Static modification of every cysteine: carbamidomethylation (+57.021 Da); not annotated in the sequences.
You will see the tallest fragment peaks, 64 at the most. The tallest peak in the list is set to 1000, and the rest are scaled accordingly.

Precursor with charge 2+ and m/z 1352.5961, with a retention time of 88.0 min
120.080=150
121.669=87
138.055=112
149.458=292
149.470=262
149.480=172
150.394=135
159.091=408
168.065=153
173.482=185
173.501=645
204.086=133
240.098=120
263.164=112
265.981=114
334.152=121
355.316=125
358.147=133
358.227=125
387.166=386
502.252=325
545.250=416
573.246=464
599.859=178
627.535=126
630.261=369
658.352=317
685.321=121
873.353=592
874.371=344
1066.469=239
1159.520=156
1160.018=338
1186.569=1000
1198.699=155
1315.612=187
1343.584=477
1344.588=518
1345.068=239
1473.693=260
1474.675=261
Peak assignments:
502.252,y4
658.352,y5 +R
1186.569,y10
1315.612,y11 +E
1473.693,y13 +GT
1066.469,y20(2+)
1159.520,y21(2+) +W
240.098,b2 +(pyro)-QQ
387.166,b3 +F
573.246,b4 +W
630.261,b5 +G
873.353,b7 +NE
545.250,a4
1343.584,precursor-H2O(2+)
334.152,internal FW
120.080,Imm-F
159.091,Imm-W
1160.018,y21(2+) iso1
Suggested sequence: (pyro)-QQFWGNEGTAEGTEPSQSERPEEK (0.90)
Bonds covered: 10 of 23 | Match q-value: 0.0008 | Precursor neutral mass: 2703.178 Da

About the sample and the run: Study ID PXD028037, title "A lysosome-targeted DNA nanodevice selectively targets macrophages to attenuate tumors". Source species: Mus musculus. The enzyme used for digestion was trypsin. The fragmentation method was HCD, and the measurements were made on Orbitrap Fusion Lumos.